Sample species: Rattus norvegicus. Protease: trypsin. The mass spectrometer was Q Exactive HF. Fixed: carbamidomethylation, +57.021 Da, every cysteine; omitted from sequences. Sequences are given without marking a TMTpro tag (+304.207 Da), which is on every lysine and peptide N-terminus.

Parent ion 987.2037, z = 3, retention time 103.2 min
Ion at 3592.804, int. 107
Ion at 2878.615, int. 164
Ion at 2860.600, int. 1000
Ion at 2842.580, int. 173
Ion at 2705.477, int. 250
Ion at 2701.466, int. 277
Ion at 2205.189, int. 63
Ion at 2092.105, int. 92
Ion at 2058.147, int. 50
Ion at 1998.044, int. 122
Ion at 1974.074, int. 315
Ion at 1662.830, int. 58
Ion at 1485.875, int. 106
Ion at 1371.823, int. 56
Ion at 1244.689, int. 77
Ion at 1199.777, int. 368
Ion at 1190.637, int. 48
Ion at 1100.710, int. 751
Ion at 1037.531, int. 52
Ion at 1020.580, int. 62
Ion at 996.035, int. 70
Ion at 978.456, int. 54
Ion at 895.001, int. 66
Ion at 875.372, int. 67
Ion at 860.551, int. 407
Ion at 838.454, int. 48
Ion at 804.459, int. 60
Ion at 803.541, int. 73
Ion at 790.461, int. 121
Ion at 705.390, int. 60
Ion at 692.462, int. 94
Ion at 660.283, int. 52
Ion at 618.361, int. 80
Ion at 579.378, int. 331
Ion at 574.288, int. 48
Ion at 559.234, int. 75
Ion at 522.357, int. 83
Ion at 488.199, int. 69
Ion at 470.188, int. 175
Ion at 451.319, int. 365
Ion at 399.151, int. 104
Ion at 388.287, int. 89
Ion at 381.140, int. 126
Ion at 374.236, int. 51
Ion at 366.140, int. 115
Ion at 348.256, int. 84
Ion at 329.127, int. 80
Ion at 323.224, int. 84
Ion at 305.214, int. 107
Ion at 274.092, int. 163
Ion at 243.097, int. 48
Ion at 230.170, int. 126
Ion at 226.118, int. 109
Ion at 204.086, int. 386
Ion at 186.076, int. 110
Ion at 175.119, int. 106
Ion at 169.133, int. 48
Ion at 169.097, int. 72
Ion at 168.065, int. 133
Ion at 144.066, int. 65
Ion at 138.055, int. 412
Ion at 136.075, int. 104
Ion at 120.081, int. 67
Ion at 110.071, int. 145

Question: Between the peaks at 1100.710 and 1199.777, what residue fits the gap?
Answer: The gap comes to 99.067. The residue that fits is valine (V), residue mass 99.068.

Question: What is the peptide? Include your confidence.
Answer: S[Phospho]LMSVSGIESVNGDVPVTPVKR
Conf.: 0.90

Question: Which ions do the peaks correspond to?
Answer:
1100.71	y7
1199.78	y8
305.21	intact tag
175.12	y1
1485.88	y11
618.36	b3-H3PO4
1244.69	y21 2+
803.54	y4
1020.58	y17-H2O 2+
804.46	b5-H3PO4
705.39	b4-H3PO4
1662.83	b14-H3PO4
1371.82	y10
2058.15	y17
1190.64	b9-H3PO4

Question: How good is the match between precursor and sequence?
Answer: The calculated value is m/z 987.1988, and the resulting error is +4.9 ppm.

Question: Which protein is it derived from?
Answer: RELT-like 1 (Rell1, A0A8I6AI49), residues 273 to 294; the same sequence is also encoded elsewhere (other genes: 1).